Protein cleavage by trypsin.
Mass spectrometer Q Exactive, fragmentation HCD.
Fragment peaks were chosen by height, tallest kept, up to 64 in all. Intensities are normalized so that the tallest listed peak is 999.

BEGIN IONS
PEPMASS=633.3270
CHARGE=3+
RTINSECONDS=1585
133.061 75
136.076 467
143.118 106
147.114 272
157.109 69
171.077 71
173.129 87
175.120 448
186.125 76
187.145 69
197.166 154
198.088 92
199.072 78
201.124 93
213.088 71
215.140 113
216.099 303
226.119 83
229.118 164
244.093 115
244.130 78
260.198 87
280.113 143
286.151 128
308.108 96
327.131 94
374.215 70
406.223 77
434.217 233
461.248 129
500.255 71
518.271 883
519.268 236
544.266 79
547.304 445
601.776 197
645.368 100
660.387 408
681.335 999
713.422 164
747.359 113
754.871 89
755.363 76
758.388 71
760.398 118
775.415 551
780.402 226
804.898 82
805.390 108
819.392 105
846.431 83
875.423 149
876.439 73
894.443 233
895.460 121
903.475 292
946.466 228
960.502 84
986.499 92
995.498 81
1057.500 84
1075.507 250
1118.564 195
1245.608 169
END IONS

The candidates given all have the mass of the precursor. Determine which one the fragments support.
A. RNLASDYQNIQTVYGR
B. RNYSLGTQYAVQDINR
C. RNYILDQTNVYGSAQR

RNYILDQTNVYGSAQR, candidate C. b and y ion matches: 1 for A, 3 for B and 14 for C.

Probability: 99%
Identified fragments:
175.12	y1
374.22	y3
461.25	y4
518.27	y5
681.34	y6
780.40	y7
894.44	y8
995.50	y9
434.22	b3
547.30	b4
660.39	b5
775.42	b6
903.48	b7
1118.56	b9
157.11	y1-H2O
286.15	y2-NH3
500.26	y5-H2O
876.44	y8-H2O
758.39	b6-NH3
986.50	b8-H2O
406.22	a3
198.09	int. TN-H2O
201.12	int. LD-CO
216.10	int. TN
229.12	int. LD
244.09	int. DQ
136.08	imm Y